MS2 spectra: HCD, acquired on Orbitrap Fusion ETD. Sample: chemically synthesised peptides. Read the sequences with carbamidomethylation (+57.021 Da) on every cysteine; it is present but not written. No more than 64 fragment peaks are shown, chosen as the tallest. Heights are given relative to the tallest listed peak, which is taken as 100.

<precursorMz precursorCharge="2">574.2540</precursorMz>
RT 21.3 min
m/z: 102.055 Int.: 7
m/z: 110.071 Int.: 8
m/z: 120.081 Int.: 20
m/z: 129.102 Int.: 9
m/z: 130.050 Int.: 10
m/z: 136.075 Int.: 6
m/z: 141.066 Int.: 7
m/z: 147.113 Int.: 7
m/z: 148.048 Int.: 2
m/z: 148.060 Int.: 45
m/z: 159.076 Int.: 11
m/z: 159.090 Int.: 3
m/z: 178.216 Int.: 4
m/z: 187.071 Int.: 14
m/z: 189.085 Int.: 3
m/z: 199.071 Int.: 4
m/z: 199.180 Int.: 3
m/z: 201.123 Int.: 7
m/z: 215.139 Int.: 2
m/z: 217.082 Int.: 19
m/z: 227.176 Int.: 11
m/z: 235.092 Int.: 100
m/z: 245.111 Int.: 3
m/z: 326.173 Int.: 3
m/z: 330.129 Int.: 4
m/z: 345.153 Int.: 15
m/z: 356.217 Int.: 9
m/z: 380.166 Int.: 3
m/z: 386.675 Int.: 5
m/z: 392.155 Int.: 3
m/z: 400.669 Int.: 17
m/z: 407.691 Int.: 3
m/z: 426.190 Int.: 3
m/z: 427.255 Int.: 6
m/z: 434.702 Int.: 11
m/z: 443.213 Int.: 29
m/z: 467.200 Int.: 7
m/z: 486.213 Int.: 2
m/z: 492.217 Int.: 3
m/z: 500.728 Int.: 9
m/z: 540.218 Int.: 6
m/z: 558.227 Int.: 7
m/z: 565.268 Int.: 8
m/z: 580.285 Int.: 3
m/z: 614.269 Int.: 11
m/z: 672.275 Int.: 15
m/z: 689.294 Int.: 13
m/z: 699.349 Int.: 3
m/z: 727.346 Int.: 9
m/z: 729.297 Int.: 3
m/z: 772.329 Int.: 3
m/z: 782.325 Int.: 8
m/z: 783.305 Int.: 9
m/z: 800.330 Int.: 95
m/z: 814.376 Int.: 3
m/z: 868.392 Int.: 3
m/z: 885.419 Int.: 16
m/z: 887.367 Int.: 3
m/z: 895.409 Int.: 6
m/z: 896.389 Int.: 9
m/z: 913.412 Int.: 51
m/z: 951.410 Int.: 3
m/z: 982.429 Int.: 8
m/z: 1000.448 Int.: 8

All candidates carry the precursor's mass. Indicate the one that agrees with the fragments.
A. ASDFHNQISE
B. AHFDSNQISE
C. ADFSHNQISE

Answer: C
Counting the matched b and y ions gives 11 for A, 9 for B and 13 for C.

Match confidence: firm, 99%
Marked peaks: 148.060 [y1]; 235.092 [y2]; 727.346 [y6]; 814.376 [y7]; 407.691 [y7²⁺]; 187.071 [b2]; 558.227 [b5]; 672.275 [b6]; 800.330 [b7]; 400.669 [b7²⁺]; 913.412 [b8]; 1000.448 [b9]; 500.728 [b9²⁺]; 130.050 [y1-H2O]; 217.082 [y2-H2O]; 540.218 [b5-H2O]; 782.325 [b7-H2O]; 783.305 [b7-NH3]; 392.155 [b7-NH3²⁺]; 895.409 [b8-H2O]; 896.389 [b8-NH3]; 982.429 [b9-H2O]; 492.217 [b9-NH3²⁺]; 159.076 [a2]; 772.329 [a7]; 885.419 [a8]; 201.123 [int. IS]; 380.166 [int. HNQ]; 467.200 [int. SHNQ]; 486.213 [int. FSHN]; 102.055 [imm(E)]; 110.071 [imm(H)]; 120.081 [imm(F)]